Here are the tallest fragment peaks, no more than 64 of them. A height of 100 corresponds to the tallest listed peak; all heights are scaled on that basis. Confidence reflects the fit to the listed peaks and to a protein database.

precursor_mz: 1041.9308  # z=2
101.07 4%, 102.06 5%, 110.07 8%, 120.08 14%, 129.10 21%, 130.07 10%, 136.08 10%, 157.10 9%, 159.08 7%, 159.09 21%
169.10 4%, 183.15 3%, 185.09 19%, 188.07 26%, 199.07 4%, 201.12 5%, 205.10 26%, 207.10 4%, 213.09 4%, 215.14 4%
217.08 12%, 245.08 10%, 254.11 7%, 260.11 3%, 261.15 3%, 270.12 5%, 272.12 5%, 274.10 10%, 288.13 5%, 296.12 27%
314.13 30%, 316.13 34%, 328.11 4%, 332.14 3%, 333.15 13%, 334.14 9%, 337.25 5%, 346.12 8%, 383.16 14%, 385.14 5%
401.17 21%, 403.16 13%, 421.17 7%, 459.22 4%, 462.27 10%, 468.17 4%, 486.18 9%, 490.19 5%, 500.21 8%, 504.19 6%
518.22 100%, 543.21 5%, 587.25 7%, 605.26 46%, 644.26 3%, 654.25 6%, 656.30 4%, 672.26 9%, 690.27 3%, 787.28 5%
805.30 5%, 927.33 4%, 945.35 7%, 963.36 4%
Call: SADETWDSAIDTWSPSEW
Match confidence: 99%
Alternatives: none found
Mods: none; Precursor mass error: -1.0 ppm; Intensity explained: 70%; Cleavages seen: 11 of 17; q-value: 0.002; Precursor neutral mass: 2081.847 Da
Peak assignments: 205.10 y1 | 334.14 y2 | 421.17 y3 | 518.22 y4 | 605.26 y5 | 159.08 b2 | 274.10 b3 | 504.19 b5 | 690.27 b6 | 805.30 b7 | 963.36 b9 | 316.13 y2-H2O | 403.16 y3-H2O | 500.21 y4-H2O | 587.25 y5-H2O | 486.18 b5-H2O | 672.26 b6-H2O | 157.10 int SP-CO | 185.09 int SP | 199.07 int DT-H2O | 217.08 int DT | 245.08 int DE | 254.11 int SPS-H2O | 270.12 int TW-H2O | 272.12 int SPS | 288.13 int TW | 296.12 int PSE-H2O | 314.13 int PSE | 328.11 int DET-H2O | 346.12 int DET | 401.17 int SPSE | 490.19 int TWDS | 102.06 imm. E | 159.09 imm. W

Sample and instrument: The sample was prepared from Mus musculus. The workflow contained no protease digestion step. Data were collected on Q Exactive.